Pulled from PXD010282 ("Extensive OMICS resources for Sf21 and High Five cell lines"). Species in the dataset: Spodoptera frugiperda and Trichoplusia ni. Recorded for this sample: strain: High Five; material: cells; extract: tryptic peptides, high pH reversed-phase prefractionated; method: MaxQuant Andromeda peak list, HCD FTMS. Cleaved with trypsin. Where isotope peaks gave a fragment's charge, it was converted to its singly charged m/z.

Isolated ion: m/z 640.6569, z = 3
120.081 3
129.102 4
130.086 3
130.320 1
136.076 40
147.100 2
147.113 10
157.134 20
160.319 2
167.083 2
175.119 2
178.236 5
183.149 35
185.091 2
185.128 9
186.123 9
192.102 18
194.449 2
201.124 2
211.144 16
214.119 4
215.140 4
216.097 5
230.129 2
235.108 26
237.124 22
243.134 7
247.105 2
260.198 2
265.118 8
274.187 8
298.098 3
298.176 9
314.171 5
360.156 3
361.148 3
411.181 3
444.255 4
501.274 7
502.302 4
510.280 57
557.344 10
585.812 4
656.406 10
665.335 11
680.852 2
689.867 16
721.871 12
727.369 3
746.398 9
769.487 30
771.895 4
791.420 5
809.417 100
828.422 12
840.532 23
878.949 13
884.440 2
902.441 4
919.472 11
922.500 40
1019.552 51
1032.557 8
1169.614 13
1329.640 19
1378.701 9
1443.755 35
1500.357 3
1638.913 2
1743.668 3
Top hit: YTNVIC(+57.02)HIQESLDTVK
Confidence: 99%
Modified residues: carbamidomethylation on C6; Mass error: +1.6 ppm; Cleavages seen: 9 of 15; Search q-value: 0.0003; Source protein: non-specific serine/threonine protein kinase (LOC113492874, A0A7E5VDN2); Measured neutral mass: 1918.949 Da; Order taken from the database: N3-V4, E10-V15
Peak identities: imm(Y) (136.08), a(2) (237.12), y(11) (1329.64), y(10) (1169.61), y(15)^2+ (878.95), y(12)^2+ (721.87), y(14)^2+ (828.42), y(8) (919.47), y(1) (147.11), y(9) (1032.56), b(2) (265.12), y(7) (791.42), y(8)-17 (902.44), y(1)-18 (129.10), b(3)-18 (361.15), int. IC(+57.02)H (411.18), y(1)-17 (130.09), b(2)-18 (247.11)